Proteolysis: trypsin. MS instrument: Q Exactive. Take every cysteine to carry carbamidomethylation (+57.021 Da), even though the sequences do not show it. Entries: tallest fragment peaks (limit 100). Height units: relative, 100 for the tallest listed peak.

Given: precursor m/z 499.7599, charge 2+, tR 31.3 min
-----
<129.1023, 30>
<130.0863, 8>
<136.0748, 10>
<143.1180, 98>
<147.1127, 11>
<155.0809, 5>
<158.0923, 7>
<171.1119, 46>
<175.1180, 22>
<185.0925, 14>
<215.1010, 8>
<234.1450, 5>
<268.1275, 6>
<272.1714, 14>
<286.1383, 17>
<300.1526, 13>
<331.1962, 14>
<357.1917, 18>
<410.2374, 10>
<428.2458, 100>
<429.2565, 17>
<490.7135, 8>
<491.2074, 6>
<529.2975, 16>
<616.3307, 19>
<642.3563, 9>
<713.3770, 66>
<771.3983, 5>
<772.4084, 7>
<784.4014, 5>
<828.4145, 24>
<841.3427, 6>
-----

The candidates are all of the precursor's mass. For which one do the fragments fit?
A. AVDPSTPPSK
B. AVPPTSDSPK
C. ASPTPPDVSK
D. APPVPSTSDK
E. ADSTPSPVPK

A (AVDPSTPPSK).

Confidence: secure, 99%
Interpreted peaks:
y1-H2O	129.1023
y1-NH3	130.0863
a2	143.1180
y1	147.1127
b2	171.1119
int PS	185.0925
int VD	215.1010
y2	234.1450
b3-H2O	268.1275
b3	286.1383
y6-NH3++	300.1526
y3	331.1962
y7++	357.1917
y4-H2O	410.2374
y4	428.2458
y5	529.2975
y6	616.3307
y7	713.3770
y8	828.4145